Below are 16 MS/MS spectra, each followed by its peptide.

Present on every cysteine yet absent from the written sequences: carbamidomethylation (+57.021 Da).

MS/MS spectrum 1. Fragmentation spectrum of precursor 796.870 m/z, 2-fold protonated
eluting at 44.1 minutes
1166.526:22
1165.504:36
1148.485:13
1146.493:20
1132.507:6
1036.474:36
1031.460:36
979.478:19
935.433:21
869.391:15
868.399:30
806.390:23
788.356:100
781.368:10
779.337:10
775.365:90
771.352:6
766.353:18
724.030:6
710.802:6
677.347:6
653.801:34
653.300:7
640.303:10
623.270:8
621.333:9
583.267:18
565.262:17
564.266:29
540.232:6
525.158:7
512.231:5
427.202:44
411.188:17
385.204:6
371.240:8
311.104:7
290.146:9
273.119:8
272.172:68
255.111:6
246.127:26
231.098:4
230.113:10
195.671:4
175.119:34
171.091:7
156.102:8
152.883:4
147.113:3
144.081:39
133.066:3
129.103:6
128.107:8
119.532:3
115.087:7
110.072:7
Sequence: [Carbamyl]-LDRETEELHHDR, 90%
Monoisotopic mass: 1591.7339 Da
Peak identities: 175.119 [y1+], 290.146 [y2+], 427.202 [y3+], 564.266 [y4+], 677.347 [y5+], 806.390 [y6+], 935.433 [y7+], 1036.474 [y8+], 1165.504 [y9+], 583.267 [y9++], 1166.526 [b9+], 273.119 [y2-NH3+], 1148.485 [y9-NH3+], 540.232 [b4-NH3+], 640.303 [b5-H2O+], 129.103 [a1+], 788.356 [precursor-NH3++], 231.098 [int. ET], 110.072 [H immonium]

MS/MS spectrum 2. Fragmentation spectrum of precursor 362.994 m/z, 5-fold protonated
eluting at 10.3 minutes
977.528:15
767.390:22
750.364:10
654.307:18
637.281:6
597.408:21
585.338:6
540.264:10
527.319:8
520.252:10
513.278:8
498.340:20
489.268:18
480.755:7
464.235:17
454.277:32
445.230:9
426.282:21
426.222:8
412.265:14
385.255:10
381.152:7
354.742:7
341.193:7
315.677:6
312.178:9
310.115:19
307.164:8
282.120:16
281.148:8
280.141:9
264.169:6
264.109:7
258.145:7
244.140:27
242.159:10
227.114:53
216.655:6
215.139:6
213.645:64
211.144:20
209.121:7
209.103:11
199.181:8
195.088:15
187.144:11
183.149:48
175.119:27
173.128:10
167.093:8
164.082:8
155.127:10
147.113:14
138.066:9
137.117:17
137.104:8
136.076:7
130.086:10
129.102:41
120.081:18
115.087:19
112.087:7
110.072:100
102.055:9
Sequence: SRPLAN[Deamidated]GHPILNNNHR, 99%
Monoisotopic mass: 1809.9347 Da
Peak identities: 175.119 [y1+], 312.178 [y2+], 426.222 [y3+], 540.264 [y4+], 654.307 [y5+], 767.390 [y6+], 977.528 [y8+], 489.268 [y8++], 244.140 [b2+], 341.193 [b3+], 454.277 [b4+], 637.281 [y5-NH3+], 750.364 [y6-NH3+], 480.755 [y8-NH3++], 227.114 [b2-NH3+], 426.282 [a4+], 310.115 [int. N[Deamidated]GH], 381.152 [int. AN[Deamidated]GH], 110.072 [H immonium], 112.087 [R-NH3 immonium]

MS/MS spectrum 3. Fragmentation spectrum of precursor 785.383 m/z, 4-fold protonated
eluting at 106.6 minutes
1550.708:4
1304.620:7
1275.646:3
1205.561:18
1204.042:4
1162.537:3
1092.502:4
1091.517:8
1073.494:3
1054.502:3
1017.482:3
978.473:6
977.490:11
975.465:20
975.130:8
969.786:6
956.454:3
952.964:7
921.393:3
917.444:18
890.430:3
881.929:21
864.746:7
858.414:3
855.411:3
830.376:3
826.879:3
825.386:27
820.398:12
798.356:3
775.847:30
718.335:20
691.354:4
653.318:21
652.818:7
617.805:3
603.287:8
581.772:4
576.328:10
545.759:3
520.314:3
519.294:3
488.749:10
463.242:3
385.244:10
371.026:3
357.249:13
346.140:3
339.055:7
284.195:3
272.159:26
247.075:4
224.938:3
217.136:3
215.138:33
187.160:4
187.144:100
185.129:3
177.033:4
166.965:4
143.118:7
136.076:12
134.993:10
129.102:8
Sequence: TLGLYGKDQ[Deamidated]QEAALVDMVNDGVEDLRCK, 90%; else TLGLYGKDQQ[Deamidated]EAALVDMVNDGVEDLRCK, 5%
Monoisotopic mass: 3137.5009 Da
Peak identities, taking the likeliest candidate: 463.242 [y3+], 576.328 [y4+], 691.354 [y5+], 820.398 [y6+], 488.749 [y8++], 1091.517 [y9+], 1205.561 [y10+], 603.287 [y10++], 1304.620 [y11+], 652.818 [y11++], 718.335 [y12++], 1550.708 [y13+], 775.847 [y13++], 825.386 [y14++], 881.929 [y15++], 917.444 [y16++], 952.964 [y17++], 1017.482 [y18++], 956.454 [y25+++], 975.465 [y26+++], 215.138 [b2+], 272.159 [b3+], 385.244 [b4+], 977.490 [b9+], 617.805 [b11++], 653.318 [b12++], 129.102 [y1-H2O+], 1073.494 [y9-H2O+], 187.144 [a2+], 357.249 [a4+], 185.129 [int. AL], 247.075 [int. DM], 284.195 [int. LGL], 346.140 [int. VDM], 136.076 [Y immonium]

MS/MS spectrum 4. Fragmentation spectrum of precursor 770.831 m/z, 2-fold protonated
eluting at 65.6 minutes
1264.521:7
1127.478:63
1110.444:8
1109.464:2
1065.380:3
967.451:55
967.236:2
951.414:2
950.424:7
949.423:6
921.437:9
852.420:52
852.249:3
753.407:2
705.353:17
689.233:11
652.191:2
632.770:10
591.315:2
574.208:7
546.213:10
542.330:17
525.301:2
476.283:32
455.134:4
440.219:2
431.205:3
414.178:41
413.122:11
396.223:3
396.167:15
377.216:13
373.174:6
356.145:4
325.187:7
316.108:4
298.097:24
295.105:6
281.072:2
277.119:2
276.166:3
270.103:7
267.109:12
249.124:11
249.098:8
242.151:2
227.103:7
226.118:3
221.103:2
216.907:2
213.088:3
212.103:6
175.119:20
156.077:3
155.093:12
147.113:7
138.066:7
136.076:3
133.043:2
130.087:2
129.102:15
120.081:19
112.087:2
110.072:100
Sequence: FEHCN[Deamidated]FNDVTTR, 99%
Monoisotopic mass: 1539.6412 Da
Peak identities: 175.119 [y1+], 276.166 [y2+], 377.216 [y3+], 476.283 [y4+], 591.315 [y5+], 705.353 [y6+], 852.420 [y7+], 967.451 [y8+], 1127.478 [y9+], 1264.521 [y10+], 632.770 [y10++], 277.119 [b2+], 414.178 [b3+], 574.208 [b4+], 689.233 [b5+], 1065.380 [b8+], 950.424 [y8-NH3+], 1109.464 [y9-H2O+], 1110.444 [y9-NH3+], 396.167 [b3-H2O+], 249.124 [a2+], 546.213 [a4+], 249.098 [int. EH-H2O], 267.109 [int. EH], 270.103 [int. HC-CO], 298.097 [int. HC], 413.122 [int. HCN[Deamidated]], 110.072 [H immonium], 112.087 [R-NH3 immonium], 120.081 [F immonium], 133.043 [C(cam) immonium]

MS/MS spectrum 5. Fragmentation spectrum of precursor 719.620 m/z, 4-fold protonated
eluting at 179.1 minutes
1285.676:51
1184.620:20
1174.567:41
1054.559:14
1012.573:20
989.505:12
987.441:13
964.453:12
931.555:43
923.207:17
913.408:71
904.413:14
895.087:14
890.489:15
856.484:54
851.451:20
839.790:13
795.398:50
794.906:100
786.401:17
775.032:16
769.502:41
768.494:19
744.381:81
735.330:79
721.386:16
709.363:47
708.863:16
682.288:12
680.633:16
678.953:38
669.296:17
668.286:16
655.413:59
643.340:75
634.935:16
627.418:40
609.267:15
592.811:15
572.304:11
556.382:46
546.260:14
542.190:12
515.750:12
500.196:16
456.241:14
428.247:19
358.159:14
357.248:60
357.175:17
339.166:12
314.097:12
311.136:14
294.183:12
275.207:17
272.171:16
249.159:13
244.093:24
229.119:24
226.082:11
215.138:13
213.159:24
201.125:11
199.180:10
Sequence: IVENLQSFNEITAMTGDGVNDAPALKK, 99%
Monoisotopic mass: 2874.4433 Da
Peak identities: 275.207 [y2+], 556.382 [y5+], 627.418 [y6+], 856.484 [y8+], 1012.573 [y10+], 1184.620 [y12+], 592.811 [y12++], 1285.676 [y13+], 643.340 [y13++], 708.863 [y14++], 744.381 [y15++], 794.906 [y16++], 851.451 [y17++], 213.159 [b2+], 456.241 [b4+], 1174.567 [b10+], 786.401 [y16-NH3++], 428.247 [a4+], 339.166 [int. ENL-H2O], 357.175 [int. ENL]
Probable co-eluting peptide: LDEFYIGQIPLK, 2+, precursor 718.40. Ions: 229.119 [b2+], 357.248 [y3+], 358.159 [b3+], 655.413 [y6+], 768.494 [y7+], 931.555 [y8+]

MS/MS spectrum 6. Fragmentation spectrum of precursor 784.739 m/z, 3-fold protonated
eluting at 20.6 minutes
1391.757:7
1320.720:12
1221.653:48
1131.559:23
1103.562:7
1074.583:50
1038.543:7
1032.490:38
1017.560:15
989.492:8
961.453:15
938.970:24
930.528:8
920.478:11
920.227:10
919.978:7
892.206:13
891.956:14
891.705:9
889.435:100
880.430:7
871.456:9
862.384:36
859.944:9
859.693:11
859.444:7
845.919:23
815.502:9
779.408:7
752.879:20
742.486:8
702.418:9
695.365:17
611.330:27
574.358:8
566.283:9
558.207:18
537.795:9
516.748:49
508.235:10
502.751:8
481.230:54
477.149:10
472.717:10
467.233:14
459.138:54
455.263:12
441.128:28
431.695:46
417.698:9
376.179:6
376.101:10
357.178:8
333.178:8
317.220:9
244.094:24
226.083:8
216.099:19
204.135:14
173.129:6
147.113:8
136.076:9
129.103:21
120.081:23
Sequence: QNRYDGQVAVFGSDLQEKLGK, 99%
Monoisotopic mass: 2351.1870 Da
Peak identities: 147.113 [y1+], 204.135 [y2+], 317.220 [y3+], 574.358 [y5+], 702.418 [y6+], 815.502 [y7+], 930.528 [y8+], 1017.560 [y9+], 1074.583 [y10+], 537.795 [y10++], 1221.653 [y11+], 611.330 [y11++], 1320.720 [y12+], 1391.757 [y13+], 862.384 [b7+], 431.695 [b7++], 961.453 [b8+], 481.230 [b8++], 1032.490 [b9+], 516.748 [b9++], 1131.559 [b10+], 566.283 [b10++], 1103.562 [b20++], 129.103 [y1-H2O+], 226.083 [b2-NH3+], 472.717 [b8-NH3++], 508.235 [b9-NH3++], 357.178 [int. DLQ], 120.081 [F immonium], 136.076 [Y immonium]

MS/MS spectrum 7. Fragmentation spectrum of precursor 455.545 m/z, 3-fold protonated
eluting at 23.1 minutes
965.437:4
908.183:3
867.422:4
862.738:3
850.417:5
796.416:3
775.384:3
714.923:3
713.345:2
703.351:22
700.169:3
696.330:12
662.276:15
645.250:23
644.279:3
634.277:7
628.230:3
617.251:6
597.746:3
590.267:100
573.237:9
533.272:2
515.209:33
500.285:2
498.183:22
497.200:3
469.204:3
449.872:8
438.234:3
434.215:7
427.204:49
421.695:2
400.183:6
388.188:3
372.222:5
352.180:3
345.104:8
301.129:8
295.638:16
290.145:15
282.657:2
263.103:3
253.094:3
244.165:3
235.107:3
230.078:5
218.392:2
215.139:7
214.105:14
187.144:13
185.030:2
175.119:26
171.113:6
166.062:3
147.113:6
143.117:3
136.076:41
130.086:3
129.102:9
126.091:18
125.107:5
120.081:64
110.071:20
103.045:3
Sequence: [Acetyl]-KDNDFIYHDR, 99%
Monoisotopic mass: 1363.6157 Da
Peak identities: 175.119 [y1+], 290.145 [y2+], 427.204 [y3+], 214.105 [y3++], 590.267 [y4+], 295.638 [y4++], 703.351 [y5+], 352.180 [y5++], 850.417 [y6+], 965.437 [y7+], 171.113 [b1+], 400.183 [b3+], 515.209 [b4+], 662.276 [b5+], 388.188 [b6++], 573.237 [y4-NH3+], 497.200 [b4-H2O+], 498.183 [b4-NH3+], 645.250 [b5-NH3+], 143.117 [a1+], 449.872 [precursor-NH3+++], 230.078 [int. DN], 235.107 [int. DF-CO], 253.094 [int. HD], 263.103 [int. DF], 301.129 [int. YH], 345.104 [int. DND], 110.071 [H immonium], 120.081 [F immonium], 136.076 [Y immonium]

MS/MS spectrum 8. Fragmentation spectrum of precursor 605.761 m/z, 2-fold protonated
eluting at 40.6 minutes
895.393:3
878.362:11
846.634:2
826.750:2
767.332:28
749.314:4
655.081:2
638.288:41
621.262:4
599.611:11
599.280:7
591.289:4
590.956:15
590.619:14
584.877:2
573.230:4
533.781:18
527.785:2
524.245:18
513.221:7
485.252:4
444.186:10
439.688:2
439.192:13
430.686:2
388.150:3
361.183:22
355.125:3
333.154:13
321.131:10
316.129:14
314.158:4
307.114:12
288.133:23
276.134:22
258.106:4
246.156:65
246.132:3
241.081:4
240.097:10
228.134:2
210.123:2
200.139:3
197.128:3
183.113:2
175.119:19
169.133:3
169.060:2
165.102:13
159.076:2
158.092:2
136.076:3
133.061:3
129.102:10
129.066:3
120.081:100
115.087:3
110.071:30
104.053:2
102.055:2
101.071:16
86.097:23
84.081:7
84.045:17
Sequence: [Gln->pyro-Glu]-QGFQENYDAR, 99%
Monoisotopic mass: 1209.5051 Da
Peak identities: 175.119 [y1+], 246.156 [y2+], 361.183 [y3+], 524.245 [y4+], 638.288 [y5+], 767.332 [y6+], 895.393 [y7+], 169.060 [b2+], 316.129 [b3+], 444.186 [b4+], 573.230 [b5+], 158.092 [y1-NH3+], 621.262 [y5-NH3+], 749.314 [y6-H2O+], 878.362 [y7-NH3+], 439.192 [y7-H2O++], 439.688 [y7-NH3++], 513.221 [y8-NH3++], 84.045 [a1+], 288.133 [a3+], 240.097 [int. QE-H2O], 258.106 [int. QE], 276.134 [int. FQ], 333.154 [int. GFQ], 101.071 [Q immonium], 102.055 [E immonium], 120.081 [F immonium], 136.076 [Y immonium]

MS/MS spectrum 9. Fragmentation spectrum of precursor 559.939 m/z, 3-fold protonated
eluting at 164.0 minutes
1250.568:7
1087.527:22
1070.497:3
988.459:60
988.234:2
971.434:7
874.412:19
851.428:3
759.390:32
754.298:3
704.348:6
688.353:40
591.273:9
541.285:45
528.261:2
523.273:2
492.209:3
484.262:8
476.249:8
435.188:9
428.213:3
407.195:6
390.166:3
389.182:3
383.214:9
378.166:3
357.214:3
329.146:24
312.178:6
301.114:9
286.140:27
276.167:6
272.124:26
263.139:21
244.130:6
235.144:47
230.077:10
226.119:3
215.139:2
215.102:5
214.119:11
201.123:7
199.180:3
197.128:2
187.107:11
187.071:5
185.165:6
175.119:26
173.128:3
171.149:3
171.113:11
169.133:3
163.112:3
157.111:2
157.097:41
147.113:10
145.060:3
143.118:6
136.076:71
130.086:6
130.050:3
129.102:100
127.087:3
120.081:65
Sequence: [Carbamyl]-LGDVYVNDAFGTAHR, 99%
Monoisotopic mass: 1676.7907 Da
Peak identities: 175.119 [y1+], 312.178 [y2+], 383.214 [y3+], 484.262 [y4+], 541.285 [y5+], 688.353 [y6+], 759.390 [y7+], 874.412 [y8+], 988.459 [y9+], 1087.527 [y10+], 157.097 [b1+], 214.119 [b2+], 329.146 [b3+], 428.213 [b4+], 591.273 [b5+], 523.273 [y5-H2O+], 971.434 [y9-NH3+], 1070.497 [y10-NH3+], 129.102 [a1+], 187.071 [int. DA], 187.107 [int. DV-CO], 215.102 [int. DV], 230.077 [int. ND], 235.144 [int. VY-CO], 263.139 [int. VY], 272.124 [int. GDV], 301.114 [int. NDA], 378.166 [int. DVY], 435.188 [int. GDVY], 476.249 [int. VYVN], 492.209 [int. YVND], 120.081 [F immonium], 136.076 [Y immonium]

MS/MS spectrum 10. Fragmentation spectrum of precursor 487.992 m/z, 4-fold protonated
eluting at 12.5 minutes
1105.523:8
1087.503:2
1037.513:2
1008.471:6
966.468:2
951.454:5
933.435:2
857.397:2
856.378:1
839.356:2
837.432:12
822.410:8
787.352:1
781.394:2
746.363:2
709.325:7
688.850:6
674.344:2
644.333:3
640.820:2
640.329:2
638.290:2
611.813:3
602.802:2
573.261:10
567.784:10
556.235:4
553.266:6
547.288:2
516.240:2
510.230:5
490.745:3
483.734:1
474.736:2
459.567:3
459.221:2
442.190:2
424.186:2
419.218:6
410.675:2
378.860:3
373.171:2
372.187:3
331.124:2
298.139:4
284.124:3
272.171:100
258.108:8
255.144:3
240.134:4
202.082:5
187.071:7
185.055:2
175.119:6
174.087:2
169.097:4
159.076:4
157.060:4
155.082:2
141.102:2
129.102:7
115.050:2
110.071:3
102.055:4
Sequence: SNEKNPGELAQHKEDPR, 99%
Monoisotopic mass: 1947.9399 Da
Peak identities: 175.119 [y1+], 272.171 [y2+], 516.240 [y4+], 644.333 [y5+], 781.394 [y6+], 490.745 [y8++], 547.288 [y9++], 611.813 [y10++], 688.850 [y12++], 459.567 [y12+++], 202.082 [b2+], 331.124 [b3+], 459.221 [b4+], 573.261 [b5+], 856.378 [b8+], 255.144 [y2-NH3+], 602.802 [y10-H2O++], 185.055 [b2-NH3+], 442.190 [b4-NH3+], 556.235 [b5-NH3+], 709.325 [b7-H2O+], 839.356 [b8-NH3+], 951.454 [b9-H2O+], 174.087 [a2+], 483.734 [precursor-NH3++++], 155.082 [int. PG], 284.124 [int. PGE], 372.187 [int. NEK], 373.171 [int. KED], 510.230 [int. HKED], 102.055 [E immonium], 110.071 [H immonium]
Probable co-eluting peptide: DAAAPAEPQAQHTR, 3+, precursor 488.24. Ions: 187.071 [b2+], 258.108 [b3+], 837.432 [y7+], 966.468 [y8+], 1037.513 [y9+]

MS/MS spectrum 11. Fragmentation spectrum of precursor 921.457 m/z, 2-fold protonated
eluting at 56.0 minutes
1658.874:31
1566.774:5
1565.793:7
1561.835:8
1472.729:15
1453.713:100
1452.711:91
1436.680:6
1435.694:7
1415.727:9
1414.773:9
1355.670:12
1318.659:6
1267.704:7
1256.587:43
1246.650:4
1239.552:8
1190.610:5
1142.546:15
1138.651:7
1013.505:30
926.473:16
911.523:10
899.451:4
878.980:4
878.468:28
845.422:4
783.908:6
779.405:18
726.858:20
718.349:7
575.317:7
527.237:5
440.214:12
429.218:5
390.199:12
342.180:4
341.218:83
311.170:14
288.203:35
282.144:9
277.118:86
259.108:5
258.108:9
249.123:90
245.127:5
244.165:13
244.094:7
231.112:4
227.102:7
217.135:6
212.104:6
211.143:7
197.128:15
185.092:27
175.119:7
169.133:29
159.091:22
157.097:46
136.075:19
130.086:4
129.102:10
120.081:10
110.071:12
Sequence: [Acetyl]-AYLPVNESFGFTADLR, 99%
Monoisotopic mass: 1840.8996 Da
Peak identities: 175.119 [y1+], 288.203 [y2+], 575.317 [y5+], 779.405 [y7+], 926.473 [y8+], 1013.505 [y9+], 1142.546 [y10+], 1256.587 [y11+], 1355.670 [y12+], 1452.711 [y13+], 726.858 [y13++], 1565.793 [y14+], 277.118 [b2+], 390.199 [b3+], 1239.552 [y11-NH3+], 1435.694 [y13-NH3+], 718.349 [y13-NH3++], 259.108 [b2-H2O+], 249.123 [a2+], 169.133 [int. PV-CO], 197.128 [int. PV], 211.143 [int. LP], 244.094 [int. NE], 311.170 [int. PVN], 440.214 [int. PVNE], 120.081 [F immonium], 136.075 [Y immonium], 1453.713 [y13+ 13C]

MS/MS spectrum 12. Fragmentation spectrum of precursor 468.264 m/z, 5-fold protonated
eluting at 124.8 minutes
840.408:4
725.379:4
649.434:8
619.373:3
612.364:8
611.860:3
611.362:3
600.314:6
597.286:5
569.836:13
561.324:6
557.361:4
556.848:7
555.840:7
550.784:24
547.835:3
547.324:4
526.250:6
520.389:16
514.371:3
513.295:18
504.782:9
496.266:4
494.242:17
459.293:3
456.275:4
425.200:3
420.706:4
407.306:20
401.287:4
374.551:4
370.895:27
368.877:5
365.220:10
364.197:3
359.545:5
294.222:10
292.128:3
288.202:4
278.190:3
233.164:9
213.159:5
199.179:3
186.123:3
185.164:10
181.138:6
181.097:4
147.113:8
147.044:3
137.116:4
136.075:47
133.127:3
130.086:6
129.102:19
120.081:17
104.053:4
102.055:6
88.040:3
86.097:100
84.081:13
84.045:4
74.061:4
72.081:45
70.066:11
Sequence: GKVRDKLNNLVLFDKATYDK, 99%
Monoisotopic mass: 2336.2852 Da
Peak identities: 147.113 [y1+], 74.061 [y1++], 425.200 [y3+], 526.250 [y4+], 597.286 [y5+], 725.379 [y6+], 840.408 [y7+], 420.706 [y7++], 494.242 [y8++], 550.784 [y9++], 600.314 [y10++], 186.123 [b2+], 456.275 [b8++], 513.295 [b9++], 569.836 [b10++], 619.373 [b11++], 129.102 [y1-H2O+], 130.086 [y1-NH3+], 504.782 [b9-NH3++], 561.324 [b10-NH3++], 185.164 [int. LV-CO], 213.159 [int. LV], 72.081 [V immonium], 84.081 [K-NH3 immonium], 86.097 [L/I immonium], 88.040 [D immonium], 120.081 [F immonium], 136.075 [Y immonium]

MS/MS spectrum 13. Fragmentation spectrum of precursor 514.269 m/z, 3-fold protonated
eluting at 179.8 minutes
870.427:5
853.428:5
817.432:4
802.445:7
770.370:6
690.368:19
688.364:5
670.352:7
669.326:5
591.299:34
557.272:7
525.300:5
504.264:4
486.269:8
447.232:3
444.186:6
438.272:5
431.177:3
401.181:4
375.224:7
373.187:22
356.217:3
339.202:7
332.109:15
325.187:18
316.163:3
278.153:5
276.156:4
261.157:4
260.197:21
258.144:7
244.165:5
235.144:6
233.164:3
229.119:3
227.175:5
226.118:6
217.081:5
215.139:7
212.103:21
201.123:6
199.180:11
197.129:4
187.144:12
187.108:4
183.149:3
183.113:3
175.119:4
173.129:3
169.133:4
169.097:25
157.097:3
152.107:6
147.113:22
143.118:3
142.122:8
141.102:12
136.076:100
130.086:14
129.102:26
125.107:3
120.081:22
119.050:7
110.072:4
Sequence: PNIISYYVSEDLK, 99%
Monoisotopic mass: 1539.7821 Da
Peak identities: 147.113 [y1+], 260.197 [y2+], 375.224 [y3+], 504.264 [y4+], 591.299 [y5+], 690.368 [y6+], 853.428 [y7+], 212.103 [b2+], 325.187 [b3+], 438.272 [b4+], 525.300 [b5+], 688.364 [b6+], 129.102 [y1-H2O+], 130.086 [y1-NH3+], 670.352 [b6-H2O+], 169.097 [int. VS-H2O], 173.129 [int. IS-CO], 183.113 [int. IS-H2O], 187.108 [int. VS], 199.180 [int. II-CO], 201.123 [int. IS], 217.081 [int. SE], 227.175 [int. II], 229.119 [int. DL], 332.109 [int. SED], 431.177 [int. VSED], 136.076 [Y immonium]

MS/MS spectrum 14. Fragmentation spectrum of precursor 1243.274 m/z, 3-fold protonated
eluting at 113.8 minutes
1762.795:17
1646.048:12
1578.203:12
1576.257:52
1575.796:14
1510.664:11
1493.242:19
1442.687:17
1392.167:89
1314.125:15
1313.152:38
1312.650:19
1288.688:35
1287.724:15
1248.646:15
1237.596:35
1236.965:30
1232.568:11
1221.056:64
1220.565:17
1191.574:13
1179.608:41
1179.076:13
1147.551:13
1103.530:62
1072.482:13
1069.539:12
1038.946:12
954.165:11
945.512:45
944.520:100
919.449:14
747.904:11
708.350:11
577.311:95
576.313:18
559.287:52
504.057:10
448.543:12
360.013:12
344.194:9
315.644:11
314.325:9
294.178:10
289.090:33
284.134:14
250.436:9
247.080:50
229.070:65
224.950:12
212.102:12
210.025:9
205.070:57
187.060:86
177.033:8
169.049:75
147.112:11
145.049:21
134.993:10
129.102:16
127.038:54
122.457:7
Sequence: KIGYNPATVPFVPISGWHGDNMLEPSPNMPWFK with an M+1 precursor, 85%
Monoisotopic mass: 3725.8163 Da
Peak identities: 147.112 [y1+], 294.178 [y2+], 577.311 [y4+], 708.350 [y5+], 919.449 [y7+], 1103.530 [y9+], 1232.568 [y10+], 1762.795 [y15+], 1220.565 [y21++], 1392.167 [y24++], 1576.257 [y28++], 576.313 [b5+], 944.520 [b9+], 1287.724 [b12+], 1191.574 [b22++], 1312.650 [b24++], 129.102 [y1-H2O+], 559.287 [b5-NH3+], 344.194 [int. VPF], 1313.152 [b24++ 13C]

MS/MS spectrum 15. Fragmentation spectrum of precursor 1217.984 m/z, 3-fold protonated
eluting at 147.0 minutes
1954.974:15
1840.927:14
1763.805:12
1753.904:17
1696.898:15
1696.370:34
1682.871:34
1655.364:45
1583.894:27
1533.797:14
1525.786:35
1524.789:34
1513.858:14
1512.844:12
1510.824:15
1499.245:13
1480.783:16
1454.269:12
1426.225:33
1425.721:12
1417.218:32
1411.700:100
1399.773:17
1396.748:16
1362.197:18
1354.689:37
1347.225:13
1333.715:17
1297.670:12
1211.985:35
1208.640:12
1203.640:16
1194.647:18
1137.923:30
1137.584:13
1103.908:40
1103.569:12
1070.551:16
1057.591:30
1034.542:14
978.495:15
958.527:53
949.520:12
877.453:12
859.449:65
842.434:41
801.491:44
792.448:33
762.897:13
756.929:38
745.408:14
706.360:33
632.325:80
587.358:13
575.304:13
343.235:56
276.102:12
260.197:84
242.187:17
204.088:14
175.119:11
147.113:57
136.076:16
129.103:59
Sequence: KLTPFTIQENLNLALNSASAIGCHVVNIGAEDLK with an M+1 precursor, 85%; else KLTPFTIQENLNLALN[Deamidated]SASAIGCHVVNIGAEDLK, 5%
Monoisotopic mass: 3649.9138 Da
Peak identities, taking the likeliest candidate: 147.113 [y1+], 260.197 [y2+], 575.304 [y5+], 632.325 [y6+], 745.408 [y7+], 859.449 [y8+], 958.527 [y9+], 1057.591 [y10+], 1194.647 [y11+], 1354.689 [y12+], 1411.700 [y13+], 706.360 [y13++], 1524.789 [y14+], 762.897 [y14++], 1682.871 [y16+], 1753.904 [y17+], 877.453 [y17++], 1840.927 [y18+], 1954.974 [y19+], 1034.542 [y20++], 1425.721 [y27++], 1103.569 [y31+++], 242.187 [b2+], 343.235 [b3+], 587.358 [b5+], 801.491 [b7+], 1399.773 [b12+], 1512.844 [b13+], 756.929 [b13++], 1583.894 [b14+], 792.448 [b14++], 949.520 [b17++], 1297.670 [b24++], 1347.225 [b25++], 1396.748 [b26++], 1696.370 [b32++], 129.103 [y1-H2O+], 842.434 [y8-NH3+], 1417.218 [y27-NH3++], 1211.985 [precursor-NH3+++], 1103.908 [y31+++ 13C], 1426.225 [y27++ 13C], 1513.858 [b13+ 13C], 1525.786 [y14+ 13C]

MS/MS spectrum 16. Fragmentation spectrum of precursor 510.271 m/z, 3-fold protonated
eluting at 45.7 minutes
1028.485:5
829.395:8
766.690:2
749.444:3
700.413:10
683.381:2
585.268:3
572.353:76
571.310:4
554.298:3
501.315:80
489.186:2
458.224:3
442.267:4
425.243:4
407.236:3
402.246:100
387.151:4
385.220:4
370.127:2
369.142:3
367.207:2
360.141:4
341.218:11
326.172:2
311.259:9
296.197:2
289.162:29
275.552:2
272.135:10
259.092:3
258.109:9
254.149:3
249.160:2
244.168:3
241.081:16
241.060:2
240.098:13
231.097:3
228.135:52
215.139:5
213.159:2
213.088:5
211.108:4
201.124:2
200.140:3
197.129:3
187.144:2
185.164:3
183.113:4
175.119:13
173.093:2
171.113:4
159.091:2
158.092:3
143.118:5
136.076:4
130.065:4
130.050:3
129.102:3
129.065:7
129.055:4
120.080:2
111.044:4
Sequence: LNITEEQ[Deamidated]QAVLNR, 99%
Monoisotopic mass: 1527.7893 Da
Peak identities: 175.119 [y1+], 289.162 [y2+], 402.246 [y3+], 501.315 [y4+], 572.353 [y5+], 700.413 [y6+], 228.135 [b2+], 341.218 [b3+], 442.267 [b4+], 571.310 [b5+], 829.395 [b7+], 1028.485 [b9+], 158.092 [y1-NH3+], 272.135 [y2-NH3+], 385.220 [y3-NH3+], 683.381 [y6-NH3+], 211.108 [b2-NH3+], 425.243 [b4-NH3+], 200.140 [a2+], 143.118 [int. AV-CO], 171.113 [int. AV], 185.164 [int. VL-CO], 187.144 [int. IT-CO], 197.129 [int. IT-H2O], 213.088 [int. TE-H2O], 213.159 [int. VL], 215.139 [int. IT], 231.097 [int. TE], 241.081 [int. EE-H2O], 258.109 [int. Q[Deamidated]Q], 259.092 [int. EE], 360.141 [int. TEE], 369.142 [int. EQ[Deamidated]Q-H2O], 387.151 [int. EQ[Deamidated]Q], 458.224 [int. NITE], 489.186 [int. TEEQ[Deamidated]]

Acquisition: The material is from Homo sapiens. Peptides were produced with trypsin as the protease. Note that fragmentation was by HCD.